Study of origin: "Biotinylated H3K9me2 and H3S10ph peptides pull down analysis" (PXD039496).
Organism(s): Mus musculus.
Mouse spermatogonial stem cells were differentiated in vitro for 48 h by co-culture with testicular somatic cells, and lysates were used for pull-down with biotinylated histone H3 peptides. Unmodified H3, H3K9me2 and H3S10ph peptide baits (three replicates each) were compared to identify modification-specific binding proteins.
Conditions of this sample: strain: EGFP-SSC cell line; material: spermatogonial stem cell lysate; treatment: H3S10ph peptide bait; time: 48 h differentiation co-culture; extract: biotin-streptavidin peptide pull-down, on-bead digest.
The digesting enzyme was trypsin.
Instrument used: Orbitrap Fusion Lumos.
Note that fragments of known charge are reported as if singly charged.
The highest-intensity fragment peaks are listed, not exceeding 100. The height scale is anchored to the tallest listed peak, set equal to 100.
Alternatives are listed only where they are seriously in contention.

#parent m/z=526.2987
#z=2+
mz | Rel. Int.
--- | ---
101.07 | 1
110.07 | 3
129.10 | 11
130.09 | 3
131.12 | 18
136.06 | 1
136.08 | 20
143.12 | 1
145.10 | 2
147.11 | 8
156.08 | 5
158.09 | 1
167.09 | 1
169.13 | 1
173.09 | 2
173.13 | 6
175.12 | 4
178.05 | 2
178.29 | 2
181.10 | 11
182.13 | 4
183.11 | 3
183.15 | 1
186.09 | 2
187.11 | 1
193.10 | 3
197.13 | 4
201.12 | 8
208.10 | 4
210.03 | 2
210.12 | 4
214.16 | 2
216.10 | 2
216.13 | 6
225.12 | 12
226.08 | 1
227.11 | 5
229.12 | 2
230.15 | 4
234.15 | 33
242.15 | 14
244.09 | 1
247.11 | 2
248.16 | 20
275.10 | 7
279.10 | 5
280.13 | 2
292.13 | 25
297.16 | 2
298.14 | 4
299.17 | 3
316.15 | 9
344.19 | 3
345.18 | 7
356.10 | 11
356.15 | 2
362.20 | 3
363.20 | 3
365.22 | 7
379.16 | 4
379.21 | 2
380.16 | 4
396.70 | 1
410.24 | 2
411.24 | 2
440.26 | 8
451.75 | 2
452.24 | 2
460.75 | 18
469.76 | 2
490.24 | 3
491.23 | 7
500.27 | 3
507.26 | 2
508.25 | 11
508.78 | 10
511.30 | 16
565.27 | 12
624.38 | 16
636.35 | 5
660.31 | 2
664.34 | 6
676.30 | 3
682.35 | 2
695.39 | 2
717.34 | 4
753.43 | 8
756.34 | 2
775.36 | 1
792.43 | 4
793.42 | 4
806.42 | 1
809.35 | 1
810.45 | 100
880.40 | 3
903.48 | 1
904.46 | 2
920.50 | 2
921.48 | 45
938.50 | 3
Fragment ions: y1 +K = 147.11; y3 +H(cam)V = 440.26; y4 +A = 511.30; y5 +I = 624.38; y6 +E = 753.43; y7 +G = 810.45; y8 +Q = 938.50; y8^2 = 469.76; b2 +LQ = 242.15; b3 +G = 299.17; b7 = 806.42; y1-H2O = 129.10; y1-NH3 = 130.09; y7-H2O = 792.43; y7-NH3 = 793.42; y8-H2O = 920.50; y8-NH3 = 921.48; y8-H2O^2 = 460.75; b2-NH3 = 225.12; a2 = 214.16; internal QG-CO = 158.09; internal QG = 186.09; internal IAH(cam) = 379.21; internal EIAH(cam) = 508.25; immonium Q = 101.07; immonium H = 110.07
Interpretation: LQGEIAH(cam)VK
Est. probability: 90%
Modified residues: carbamidomethylation on H7
Formula: C46H78N14O14
Intensity explained: 45%
Backbone bonds with an ion: 8 of 8
Protein: Keratin, type II cytoskeletal 2 epidermal (KRT2, P35908)
Location: 406-414
Measured neutral mass: 1050.583 Da
Order not fixed by the main ion series: none